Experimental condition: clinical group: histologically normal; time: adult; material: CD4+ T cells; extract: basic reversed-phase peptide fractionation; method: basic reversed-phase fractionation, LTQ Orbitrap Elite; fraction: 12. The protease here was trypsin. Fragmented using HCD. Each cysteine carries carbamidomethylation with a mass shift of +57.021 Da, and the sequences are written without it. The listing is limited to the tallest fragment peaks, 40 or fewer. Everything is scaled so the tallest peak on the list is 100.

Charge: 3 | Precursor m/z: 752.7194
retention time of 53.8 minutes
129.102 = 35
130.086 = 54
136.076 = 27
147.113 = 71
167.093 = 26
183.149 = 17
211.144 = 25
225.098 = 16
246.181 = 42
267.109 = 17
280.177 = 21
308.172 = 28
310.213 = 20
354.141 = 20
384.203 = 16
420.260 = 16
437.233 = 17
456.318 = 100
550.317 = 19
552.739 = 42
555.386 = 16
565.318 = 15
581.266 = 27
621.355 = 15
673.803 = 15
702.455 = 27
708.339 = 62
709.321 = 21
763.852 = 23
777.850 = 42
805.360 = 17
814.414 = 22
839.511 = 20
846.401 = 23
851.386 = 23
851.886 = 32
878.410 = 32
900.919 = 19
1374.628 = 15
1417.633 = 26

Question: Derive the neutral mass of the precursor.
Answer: 2255.136 Da, found by subtracting 1.00728 from the m/z and multiplying the difference by 3.

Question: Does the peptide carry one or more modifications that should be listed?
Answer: Yes - carbamylation on the N-terminus.

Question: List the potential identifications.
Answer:
* [+43.0058]-AISHEHSPSDLEAHFVPLVK: 99%

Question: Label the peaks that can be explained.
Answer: 129.102 y1-H2O; 130.086 y1-NH3; 147.113 y1; 183.149 int PL-CO; 211.144 int PL; 225.098 int SH; 246.181 y2; 267.109 int HE; 310.213 int VPL; 354.141 int SHE; 384.203 int HFV; 420.260 y7(2+); 456.318 y4; 552.739 b10(2+); 555.386 y5; 581.266 b5; 673.803 b12(2+); 702.455 y6; 709.321 b13(2+); 777.850 b14(2+); 805.360 b7; 839.511 y7; 851.386 b15(2+); 851.886 b15(2+)+i; 900.919 b16(2+); 1417.633 b13

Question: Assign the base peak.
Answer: Ion y4 is the peak at m/z 456.318: the last 4 residues (PLVK), charge 1+.

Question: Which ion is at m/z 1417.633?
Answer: At m/z 1417.633: b13, corresponding to the first 13 residues (AISHEHSPSDLEA), charge 1+.